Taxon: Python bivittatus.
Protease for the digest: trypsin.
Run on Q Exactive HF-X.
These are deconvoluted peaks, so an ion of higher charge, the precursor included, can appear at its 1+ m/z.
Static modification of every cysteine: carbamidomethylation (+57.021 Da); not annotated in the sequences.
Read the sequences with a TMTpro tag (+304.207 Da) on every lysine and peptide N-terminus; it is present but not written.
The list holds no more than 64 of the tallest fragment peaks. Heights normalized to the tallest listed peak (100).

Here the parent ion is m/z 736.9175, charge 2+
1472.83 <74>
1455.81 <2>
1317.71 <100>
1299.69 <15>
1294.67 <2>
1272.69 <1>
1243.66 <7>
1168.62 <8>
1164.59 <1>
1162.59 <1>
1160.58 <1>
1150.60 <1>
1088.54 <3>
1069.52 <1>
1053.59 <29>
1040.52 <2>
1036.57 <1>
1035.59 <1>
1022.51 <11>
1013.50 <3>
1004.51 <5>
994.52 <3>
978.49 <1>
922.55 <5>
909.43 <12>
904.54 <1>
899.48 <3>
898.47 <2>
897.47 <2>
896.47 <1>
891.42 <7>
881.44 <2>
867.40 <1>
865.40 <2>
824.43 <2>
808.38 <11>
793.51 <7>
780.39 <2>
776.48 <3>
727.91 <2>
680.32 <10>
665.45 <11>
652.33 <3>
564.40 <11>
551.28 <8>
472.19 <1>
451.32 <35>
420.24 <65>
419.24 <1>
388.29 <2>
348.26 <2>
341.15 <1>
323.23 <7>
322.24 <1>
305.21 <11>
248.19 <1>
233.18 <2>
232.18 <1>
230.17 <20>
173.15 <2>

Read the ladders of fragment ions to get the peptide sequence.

Precursor record: m/z 736.9175 | charge 2+ | neutral mass 1471.820 Da.

Starting from water plus a proton (19.018), the y series reads from the C-terminus:
y1 451.32: +432.30 = K(+304.21)
y2 564.40: +113.08 = L/I
y3 665.45: +101.05 = T
y4 793.51: +128.06 = Q
y5 922.55: +129.04 = E
y6 1053.59: +131.04 = M
How far from the last y ion to MH+? 419.24 = perhaps D, after taking off the terminal +304.21

Here is the b series, read from the N-terminus and starting from a proton (1.007):
b1 420.24: +419.23 = perhaps D, after taking off the terminal +304.21
b2 551.28: +131.04 = M
b3 680.32: +129.04 = E
b4 808.38: +128.06 = Q
b5 909.43: +101.05 = T
b6 1022.51: +113.08 = L/I
What is left from the last b ion to MH+ less water: 432.31 = K(+304.21)

The steps fix <419.23>MEQTLK, where a mass stands for residues that they leave open. Any L could be I.

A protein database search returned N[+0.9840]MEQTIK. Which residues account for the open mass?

419.23 = [+304.2071]-N[+0.9840] (calculated 419.234)
Calculated mass 1471.820 Da; observed 1471.820 Da.

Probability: 99%
Peak annotations: 451.32 (y1), 564.40 (y2), 665.45 (y3), 793.51 (y4), 922.55 (y5), 1053.59 (y6), 420.24 (b1), 551.28 (b2), 680.32 (b3), 808.38 (b4), 909.43 (b5), 1022.51 (b6), 776.48 (y4-NH3), 904.54 (y5-H2O), 1035.59 (y6-H2O), 1036.57 (y6-NH3), 891.42 (b5-H2O), 1004.51 (b6-H2O), 652.33 (a3), 780.39 (a4), 881.44 (a5), 994.52 (a6), 727.91 (p-H2O++), 1472.83 (p), 305.21 (intact tag)